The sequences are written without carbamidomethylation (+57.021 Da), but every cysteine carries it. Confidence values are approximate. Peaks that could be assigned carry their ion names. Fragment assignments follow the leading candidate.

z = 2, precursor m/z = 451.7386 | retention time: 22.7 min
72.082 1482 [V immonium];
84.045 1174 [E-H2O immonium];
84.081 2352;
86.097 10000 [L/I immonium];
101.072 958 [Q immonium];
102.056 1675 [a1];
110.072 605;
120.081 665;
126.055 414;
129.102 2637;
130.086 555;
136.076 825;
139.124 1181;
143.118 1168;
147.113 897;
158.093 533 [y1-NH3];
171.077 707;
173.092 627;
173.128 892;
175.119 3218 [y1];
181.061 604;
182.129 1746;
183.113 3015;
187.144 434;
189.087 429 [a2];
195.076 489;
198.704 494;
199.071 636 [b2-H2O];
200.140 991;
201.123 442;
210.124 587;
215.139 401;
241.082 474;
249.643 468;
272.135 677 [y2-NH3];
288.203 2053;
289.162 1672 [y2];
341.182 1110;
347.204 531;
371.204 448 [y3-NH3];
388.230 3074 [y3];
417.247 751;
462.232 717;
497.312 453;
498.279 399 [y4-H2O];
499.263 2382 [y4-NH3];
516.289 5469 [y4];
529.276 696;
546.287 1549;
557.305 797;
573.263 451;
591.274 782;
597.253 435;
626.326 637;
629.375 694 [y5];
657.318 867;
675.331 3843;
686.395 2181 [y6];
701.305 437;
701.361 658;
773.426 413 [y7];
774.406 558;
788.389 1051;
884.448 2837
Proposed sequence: ESGLQVNR (99%)
Formula: C36H63N13O14; Calculated monoisotopic mass: 901.4617 Da; Mass error: +1.0 ppm; Bond coverage: 7 of 7; Protein: Alanine--tRNA ligase (alaS, A0A0B7GYM9); Protein positions: 419-426; Residues the ladder does not order: none

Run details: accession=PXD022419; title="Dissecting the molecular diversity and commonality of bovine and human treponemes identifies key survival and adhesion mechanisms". Sample details: organism: Treponema phagedenis; material: cell pellet. Enzymatic digestion was performed using trypsin. Instrument of acquisition: Q Exactive.